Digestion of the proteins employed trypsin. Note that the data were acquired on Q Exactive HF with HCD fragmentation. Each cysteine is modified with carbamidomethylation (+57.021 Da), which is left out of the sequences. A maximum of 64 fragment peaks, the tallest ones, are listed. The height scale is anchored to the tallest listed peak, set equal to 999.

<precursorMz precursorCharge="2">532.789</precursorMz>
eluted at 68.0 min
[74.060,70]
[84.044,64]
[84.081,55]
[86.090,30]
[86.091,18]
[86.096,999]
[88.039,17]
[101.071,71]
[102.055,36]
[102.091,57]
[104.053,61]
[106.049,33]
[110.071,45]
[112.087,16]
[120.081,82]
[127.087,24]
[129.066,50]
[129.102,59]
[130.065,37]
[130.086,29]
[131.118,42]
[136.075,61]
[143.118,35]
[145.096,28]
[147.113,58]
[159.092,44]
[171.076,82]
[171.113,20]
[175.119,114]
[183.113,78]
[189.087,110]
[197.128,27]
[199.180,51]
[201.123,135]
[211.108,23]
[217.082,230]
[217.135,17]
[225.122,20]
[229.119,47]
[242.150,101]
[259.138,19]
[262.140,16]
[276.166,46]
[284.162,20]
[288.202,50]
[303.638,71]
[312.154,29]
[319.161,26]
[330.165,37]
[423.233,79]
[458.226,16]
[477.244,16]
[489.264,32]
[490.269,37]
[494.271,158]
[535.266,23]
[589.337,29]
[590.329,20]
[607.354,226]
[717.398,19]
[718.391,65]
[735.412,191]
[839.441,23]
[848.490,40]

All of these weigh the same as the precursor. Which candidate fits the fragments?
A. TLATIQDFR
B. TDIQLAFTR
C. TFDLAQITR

Pick B, TDIQLAFTR. Match counts for b and y ions: 1 for A, 10 for B and 2 for C.

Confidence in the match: 99%
Assigned peaks: y1 = 175.119; y2 = 276.166; y3 = 423.233; y4 = 494.271; y5 = 607.354; y6 = 735.412; y7 = 848.490; b2 = 217.082; b3 = 330.165; b4 = 458.226; y2-NH3 = 259.138; y4-NH3 = 477.244; y5-NH3 = 590.329; y6-H2O = 717.398; y6-NH3 = 718.391; b3-H2O = 312.154; a1 = 74.060; a2 = 189.087; internal DI-CO = 201.123; internal DI = 229.119; internal IQ = 242.150; imm(Q-NH3) = 84.044; imm(L/I) = 86.096; imm(D) = 88.039; imm(Q) = 101.071; imm(R-NH3) = 112.087; imm(F) = 120.081